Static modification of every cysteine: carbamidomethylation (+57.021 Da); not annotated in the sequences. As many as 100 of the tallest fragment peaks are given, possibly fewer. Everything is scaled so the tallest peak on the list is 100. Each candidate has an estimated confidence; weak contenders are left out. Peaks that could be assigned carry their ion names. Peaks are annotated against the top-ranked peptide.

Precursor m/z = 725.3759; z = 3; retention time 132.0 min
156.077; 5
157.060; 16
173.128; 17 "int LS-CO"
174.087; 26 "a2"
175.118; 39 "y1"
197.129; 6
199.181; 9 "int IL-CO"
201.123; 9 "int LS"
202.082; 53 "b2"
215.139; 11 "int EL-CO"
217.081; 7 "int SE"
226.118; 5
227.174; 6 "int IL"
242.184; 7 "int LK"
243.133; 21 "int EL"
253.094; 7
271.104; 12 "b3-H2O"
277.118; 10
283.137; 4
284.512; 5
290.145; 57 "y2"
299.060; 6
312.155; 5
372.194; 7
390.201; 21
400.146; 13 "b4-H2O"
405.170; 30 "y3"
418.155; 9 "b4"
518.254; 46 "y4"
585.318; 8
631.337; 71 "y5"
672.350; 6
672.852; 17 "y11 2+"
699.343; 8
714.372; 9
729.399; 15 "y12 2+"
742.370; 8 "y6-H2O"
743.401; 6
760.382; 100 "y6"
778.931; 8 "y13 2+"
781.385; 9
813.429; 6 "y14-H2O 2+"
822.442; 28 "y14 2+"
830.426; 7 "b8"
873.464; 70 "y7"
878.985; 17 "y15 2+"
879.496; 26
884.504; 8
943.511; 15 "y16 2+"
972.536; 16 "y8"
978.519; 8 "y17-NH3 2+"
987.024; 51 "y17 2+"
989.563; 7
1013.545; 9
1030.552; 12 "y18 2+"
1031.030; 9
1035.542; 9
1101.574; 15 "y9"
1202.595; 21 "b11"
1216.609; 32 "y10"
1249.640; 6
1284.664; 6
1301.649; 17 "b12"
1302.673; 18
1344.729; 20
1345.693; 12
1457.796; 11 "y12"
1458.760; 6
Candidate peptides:
  NSSELSVLKDEVLEILDDR 0.99
Formula: C92H156N24O36
Theoretical neutral mass: 2173.1114 Da
Backbone bonds with an ion: 18 of 18
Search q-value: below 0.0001
Order not fixed by the main ion series: none

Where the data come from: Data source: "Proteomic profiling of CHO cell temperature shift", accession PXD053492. The sample derives from Cricetulus griseus. Experimental condition: strain: CHO-K1 (monoclonal antibody producing); material: cells; medium: SFM-II; treatment: 37 °C (no shift). Digestion of the proteins employed trypsin. Instrument = Orbitrap Eclipse; fragmentation = HCD.